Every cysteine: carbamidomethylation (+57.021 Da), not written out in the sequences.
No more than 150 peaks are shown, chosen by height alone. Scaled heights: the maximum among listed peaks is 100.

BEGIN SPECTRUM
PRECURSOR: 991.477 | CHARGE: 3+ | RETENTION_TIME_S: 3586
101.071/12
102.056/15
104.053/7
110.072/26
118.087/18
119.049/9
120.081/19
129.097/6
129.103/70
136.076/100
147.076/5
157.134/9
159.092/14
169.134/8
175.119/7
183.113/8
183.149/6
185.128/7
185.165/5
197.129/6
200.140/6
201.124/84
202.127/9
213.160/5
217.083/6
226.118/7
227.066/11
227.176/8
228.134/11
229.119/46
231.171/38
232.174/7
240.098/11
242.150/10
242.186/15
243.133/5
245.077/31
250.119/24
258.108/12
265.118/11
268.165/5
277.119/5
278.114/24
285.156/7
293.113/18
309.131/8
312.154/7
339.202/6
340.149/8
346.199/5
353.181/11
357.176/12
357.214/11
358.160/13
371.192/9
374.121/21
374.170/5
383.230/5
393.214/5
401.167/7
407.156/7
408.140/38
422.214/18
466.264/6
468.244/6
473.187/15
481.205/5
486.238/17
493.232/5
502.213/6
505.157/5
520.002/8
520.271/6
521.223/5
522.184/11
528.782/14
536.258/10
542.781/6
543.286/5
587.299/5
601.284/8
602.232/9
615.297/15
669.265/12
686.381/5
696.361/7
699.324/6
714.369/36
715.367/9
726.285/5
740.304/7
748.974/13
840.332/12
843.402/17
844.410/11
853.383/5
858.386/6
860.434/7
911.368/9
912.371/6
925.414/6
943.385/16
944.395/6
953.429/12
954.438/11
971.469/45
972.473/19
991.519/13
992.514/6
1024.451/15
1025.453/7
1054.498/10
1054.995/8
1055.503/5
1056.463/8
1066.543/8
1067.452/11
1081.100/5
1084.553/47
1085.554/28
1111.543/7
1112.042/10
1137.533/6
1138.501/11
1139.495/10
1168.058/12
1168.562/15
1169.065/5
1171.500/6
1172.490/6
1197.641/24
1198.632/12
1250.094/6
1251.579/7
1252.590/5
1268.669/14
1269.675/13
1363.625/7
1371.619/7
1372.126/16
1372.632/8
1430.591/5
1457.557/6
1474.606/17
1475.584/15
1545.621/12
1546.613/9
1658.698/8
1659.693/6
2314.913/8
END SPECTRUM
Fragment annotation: y1 +V 118.087, y2 +L 231.171, y3 +D 346.199, b2 +LK 242.186, b3 +D 357.214, b5 +EE 615.297, b6 +V 714.369, b7 +E 843.402, b7^2+ 422.214, b8 +Q 971.469, b8^2+ 486.238, b9 +L 1084.553, b9^2+ 542.781, b10 +L 1197.641, b11 +A 1268.669, b19^2+ 1054.498, b21^2+ +IN 1168.058, b24^2+ +YED 1371.619, y2-H2O 213.160, b3-H2O 339.202, b4-H2O 468.244, b6-H2O 696.361, b9-H2O 1066.543, LAG internal 242.150, GNI internal 285.156, HGN internal 309.131, EEV-H2O internal 340.149, EQL-H2O internal 353.181, VEQ internal 357.176, EEV internal 358.160, EQL internal 371.192, DEE internal 374.121, NYE internal 407.156, YED internal 408.140, DEEV internal 473.187, DDIH internal 481.205, KDEE internal 502.213, YEDL internal 521.223, NYED internal 522.184, imm Q 101.071, imm E 102.056, imm M 104.053, imm H 110.072, imm Y 136.076, y2 isotope 232.174, b9^2+ isotope 543.286, b6 isotope 715.367, b7 isotope 844.410, b8 isotope 972.473, b19^2+ isotope 1054.995, b19^2+ 2nd isotope 1055.503, b9 isotope 1085.554, b21^2+ isotope 1168.562, b21^2+ 2nd isotope 1169.065, b11 isotope 1269.675, b24^2+ isotope 1372.126, b24^2+ 2nd isotope 1372.632
Leading candidate: LKDEEVEQLLAGMDDIHGNINYEDLV, very high
PTMs: none
Elemental formula: C128H202N32O47S
Monoisotopic mass: 2971.4121 Da
Bonds covered: 14 of 25
Observed mass: 2971.409 Da
Termini: one end was not made by the enzyme

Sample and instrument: The biological material was derived from Macrostomum lignano. Recorded for this sample: strain: DV1. The protease used was trypsin. MS/MS on Q Exactive, fragmentation by HCD.